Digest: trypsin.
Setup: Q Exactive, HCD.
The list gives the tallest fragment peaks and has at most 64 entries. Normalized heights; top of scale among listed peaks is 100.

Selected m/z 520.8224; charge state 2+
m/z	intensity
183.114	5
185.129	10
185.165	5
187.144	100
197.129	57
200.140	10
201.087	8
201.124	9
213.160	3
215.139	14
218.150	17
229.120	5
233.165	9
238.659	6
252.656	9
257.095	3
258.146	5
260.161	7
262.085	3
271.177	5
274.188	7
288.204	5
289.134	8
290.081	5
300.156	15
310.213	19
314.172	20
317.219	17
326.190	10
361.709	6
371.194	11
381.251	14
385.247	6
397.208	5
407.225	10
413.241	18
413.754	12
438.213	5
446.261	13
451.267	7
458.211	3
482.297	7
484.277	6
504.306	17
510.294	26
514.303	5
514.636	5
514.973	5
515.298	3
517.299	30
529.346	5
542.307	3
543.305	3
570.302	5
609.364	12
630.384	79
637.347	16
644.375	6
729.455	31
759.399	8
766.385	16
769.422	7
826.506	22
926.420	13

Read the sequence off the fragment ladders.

Neutral precursor mass: 1039.630 Da, from m/z 520.8224 at charge 2+.

The y ions, taken from the C-terminus, build up from water plus a proton (19.018):
y2 218.150: +199.132 = tentatively A + K, order unknown
y3 317.219: +99.069 = V
y4 446.261: +129.042 = E
y5 517.299: +71.038 = A
y6 630.384: +113.085 = L/I
y7 729.455: +99.071 = V
y8 826.506: +97.051 = P
Step from the last y ion to MH+: 214.13 = tentatively L/I + T, order unknown

These singly charged ions give only part of the sequence: [214.13 Da]PVLAEV[199.132 Da]. Read L as L or I.

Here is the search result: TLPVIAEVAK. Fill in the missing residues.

The gap of 214.13 is TL, calculated 214.132.
The gap of 199.132 is AK, calculated 199.132.
Total: 1039.628 Da calculated, 1039.630 Da from the precursor.

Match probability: 0.99
Ions assigned:
185.129  internal IA
185.165  internal VI-CO
187.144  a2
197.129  b2-H2O
200.140  y2-H2O
201.087  internal AE
201.124  y2-NH3
213.160  internal VI
215.139  b2
218.150  y2
229.120  internal EV
300.156  internal AEV
310.213  internal LPV
314.172  internal IAE
317.219  y3
371.194  internal AEVA
381.251  internal PVIA
413.241  internal VIAE
413.754  y8++
446.261  y4
510.294  internal PVIAE
517.299  y5
609.364  internal PVIAEV
630.384  y6
729.455  y7
826.506  y8